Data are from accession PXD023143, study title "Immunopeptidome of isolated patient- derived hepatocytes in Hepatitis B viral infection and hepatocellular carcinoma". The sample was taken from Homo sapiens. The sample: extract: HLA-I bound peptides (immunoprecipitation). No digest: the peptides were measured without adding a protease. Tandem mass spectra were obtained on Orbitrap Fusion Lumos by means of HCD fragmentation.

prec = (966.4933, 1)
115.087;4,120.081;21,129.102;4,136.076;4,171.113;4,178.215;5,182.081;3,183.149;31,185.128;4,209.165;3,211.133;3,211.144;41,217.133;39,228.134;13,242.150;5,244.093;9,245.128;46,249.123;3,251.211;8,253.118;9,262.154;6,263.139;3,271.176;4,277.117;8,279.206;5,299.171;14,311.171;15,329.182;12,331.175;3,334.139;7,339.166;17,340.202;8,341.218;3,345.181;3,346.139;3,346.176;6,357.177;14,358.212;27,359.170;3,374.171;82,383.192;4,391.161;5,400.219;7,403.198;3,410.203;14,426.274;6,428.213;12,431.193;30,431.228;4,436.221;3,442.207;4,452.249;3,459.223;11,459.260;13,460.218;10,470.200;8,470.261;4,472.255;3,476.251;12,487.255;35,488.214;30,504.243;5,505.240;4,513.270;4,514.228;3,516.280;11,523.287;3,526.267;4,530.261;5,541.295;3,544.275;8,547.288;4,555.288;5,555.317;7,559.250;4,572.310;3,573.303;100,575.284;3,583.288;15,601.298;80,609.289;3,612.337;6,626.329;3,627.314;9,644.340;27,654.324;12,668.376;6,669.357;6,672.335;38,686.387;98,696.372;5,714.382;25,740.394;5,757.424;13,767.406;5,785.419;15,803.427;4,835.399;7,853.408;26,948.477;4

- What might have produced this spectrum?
  LPFEGGLAY
Probability correct: 99%
Could also be: -

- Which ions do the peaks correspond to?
  573.303: a6; 686.387: a7; 374.171: PFE internal; 601.298: b6; 211.144: b2; 487.255: b4; 183.149: a2; 431.193: PFEG internal; 488.214: PFEGG internal; 358.212: b3; 853.408: y8; 714.382: b7; 120.081: F immonium; 583.288: b6-H2O; 785.419: b8; 299.171: GGLA internal; 357.177: EGGL internal; 757.424: a8; 459.260: a4; 228.134: GGL internal; 516.280: a5; 244.093: EGG internal; 253.118: y2; 544.275: b5; 835.399: y8-H2O; 334.139: FEG internal; 767.406: b8-H2O; 242.150: GLA internal; 696.372: b7-H2O; 391.161: FEGG internal; 136.076: Y immonium; 526.267: b5-H2O; 948.477: prec-H2O; 182.081: y1; 609.289: y6

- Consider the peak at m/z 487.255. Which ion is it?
  m/z 487.255 is b4: the first 4 residues (LPFE), charge 1+.

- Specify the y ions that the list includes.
  y1, y2, y6 and y8.

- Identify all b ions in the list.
  b2, b3, b4, b5, b6, b7 and b8.

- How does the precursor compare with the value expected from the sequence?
  The mass error is +0.2 ppm, as the calculated m/z is 966.4931.